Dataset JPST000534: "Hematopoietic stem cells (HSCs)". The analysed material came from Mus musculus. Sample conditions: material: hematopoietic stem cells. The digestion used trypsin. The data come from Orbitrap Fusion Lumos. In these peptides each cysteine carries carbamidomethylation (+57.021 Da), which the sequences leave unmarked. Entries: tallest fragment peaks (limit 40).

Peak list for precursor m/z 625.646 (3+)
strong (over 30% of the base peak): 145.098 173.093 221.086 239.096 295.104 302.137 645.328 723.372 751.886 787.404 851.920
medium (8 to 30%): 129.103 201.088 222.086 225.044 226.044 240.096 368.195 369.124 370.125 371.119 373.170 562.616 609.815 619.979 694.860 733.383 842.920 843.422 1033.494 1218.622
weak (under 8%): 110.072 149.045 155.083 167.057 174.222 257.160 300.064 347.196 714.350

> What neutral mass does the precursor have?
The value is 1873.916 Da, the product of (m/z − 1.00728) and 3.

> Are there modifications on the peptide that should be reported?
No, none to report.

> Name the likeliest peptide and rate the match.
TAEAGGVAGKGQDGSGGKAEK 99%

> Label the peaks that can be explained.
mz,ion
751.886,y17^2
787.404,y18^2
173.093,b2
851.920,y19^2
145.098,a2
645.328,y14^2
723.372,y16^2
302.137,b3
843.422,y19-NH3^2
609.815,y13^2
1033.494,y11
842.920,y19-H2O^2
694.860,y15^2
733.383,y8
129.103,y1-H2O
373.170,b4
201.088,internal AE
1218.622,y13
619.979,precursor-NH3^3
347.196,y3
714.350,b9
257.160,internal AGK
155.083,b2-H2O